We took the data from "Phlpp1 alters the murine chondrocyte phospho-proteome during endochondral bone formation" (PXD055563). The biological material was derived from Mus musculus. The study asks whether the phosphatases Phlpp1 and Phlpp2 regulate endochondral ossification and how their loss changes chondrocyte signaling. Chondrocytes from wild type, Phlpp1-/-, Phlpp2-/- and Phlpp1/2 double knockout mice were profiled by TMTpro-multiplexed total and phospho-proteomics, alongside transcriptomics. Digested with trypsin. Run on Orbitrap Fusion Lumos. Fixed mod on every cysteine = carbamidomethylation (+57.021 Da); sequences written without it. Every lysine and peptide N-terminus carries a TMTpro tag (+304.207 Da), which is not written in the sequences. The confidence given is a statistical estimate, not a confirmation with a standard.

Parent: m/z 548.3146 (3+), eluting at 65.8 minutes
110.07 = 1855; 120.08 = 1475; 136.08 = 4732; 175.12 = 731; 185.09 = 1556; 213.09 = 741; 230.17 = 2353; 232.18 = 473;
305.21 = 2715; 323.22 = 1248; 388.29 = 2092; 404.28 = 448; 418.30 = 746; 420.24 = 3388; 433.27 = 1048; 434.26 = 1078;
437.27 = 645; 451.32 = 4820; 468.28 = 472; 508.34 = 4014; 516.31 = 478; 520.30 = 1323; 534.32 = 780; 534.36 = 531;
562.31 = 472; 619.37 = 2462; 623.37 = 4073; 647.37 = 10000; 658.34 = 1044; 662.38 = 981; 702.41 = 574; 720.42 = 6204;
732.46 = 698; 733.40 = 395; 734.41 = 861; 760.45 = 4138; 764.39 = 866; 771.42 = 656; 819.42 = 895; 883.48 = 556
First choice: DQVIYPDGK
Confidence: 99%
Modified residues: only the fixed ones | Elemental formula: C62[13C]14H121N13[15N]4O22 | Explained intensity: 70% | Cleavages seen: 7 of 8 | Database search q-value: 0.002 | Stretches of unproven order: Q2-V3
Fragment assignments:
136.08 imm(Y)
185.09 int. PD-CO
213.09 int. PD
305.21 tag ion
420.24 b1
451.32 y1
508.34 y2
520.30 a2
619.37 a3
623.37 y3
647.37 b3
702.41 y4-H2O
720.42 y4
732.46 a4
760.45 b4
883.48 y5